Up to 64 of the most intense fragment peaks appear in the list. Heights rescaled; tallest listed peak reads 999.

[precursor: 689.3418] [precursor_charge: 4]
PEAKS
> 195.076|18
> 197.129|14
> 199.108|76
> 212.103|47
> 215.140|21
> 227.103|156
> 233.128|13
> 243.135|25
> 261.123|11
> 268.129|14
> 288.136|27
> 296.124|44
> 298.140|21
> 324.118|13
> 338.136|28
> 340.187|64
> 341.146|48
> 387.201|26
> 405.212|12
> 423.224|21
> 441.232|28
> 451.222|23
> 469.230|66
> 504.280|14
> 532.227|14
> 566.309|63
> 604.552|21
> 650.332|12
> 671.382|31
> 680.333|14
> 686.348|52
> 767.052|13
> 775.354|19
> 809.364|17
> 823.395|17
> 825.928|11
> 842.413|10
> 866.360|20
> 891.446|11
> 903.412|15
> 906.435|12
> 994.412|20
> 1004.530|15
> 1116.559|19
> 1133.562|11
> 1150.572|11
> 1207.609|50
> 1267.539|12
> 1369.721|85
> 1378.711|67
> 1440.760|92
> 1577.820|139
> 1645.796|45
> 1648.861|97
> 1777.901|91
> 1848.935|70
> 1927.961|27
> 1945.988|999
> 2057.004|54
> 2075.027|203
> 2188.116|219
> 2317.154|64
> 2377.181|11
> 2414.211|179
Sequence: [+57.0215]-GPEPEIEPAEAHAPRPIPTQEFER (prob. 65%)
Observed mass: 2753.338 Da
Annotated peaks:
y9: 1116.56
y11: 1369.72
y12: 1440.76
y13: 1577.82
y14: 1648.86
y15: 1777.90
y18: 2075.03
y19: 2188.12
y20: 2317.15
y21: 2414.21
y21^2: 1207.61
b2: 212.10
b3: 341.15
b6: 680.33
b7: 809.36
b17: 1848.94
b18: 1945.99
y18-H2O: 2057.00
y20-NH3^2: 1150.57
b18-H2O: 1927.96
PT internal: 199.11
EI-CO internal: 215.14
PE internal: 227.10
EI internal: 243.14
EPA internal: 298.14
PEI internal: 340.19
EPEI internal: 469.23

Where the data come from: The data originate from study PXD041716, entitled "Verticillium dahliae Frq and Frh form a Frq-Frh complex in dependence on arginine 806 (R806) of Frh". The sample is from Verticillium dahliae JR2. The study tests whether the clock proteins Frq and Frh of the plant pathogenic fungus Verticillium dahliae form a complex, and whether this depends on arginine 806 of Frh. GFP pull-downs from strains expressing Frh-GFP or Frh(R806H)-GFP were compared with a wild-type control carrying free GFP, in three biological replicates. Cleaved with trypsin. Instrument used: Q Exactive HF. Charge deconvolution was applied to those fragments whose charge was readable.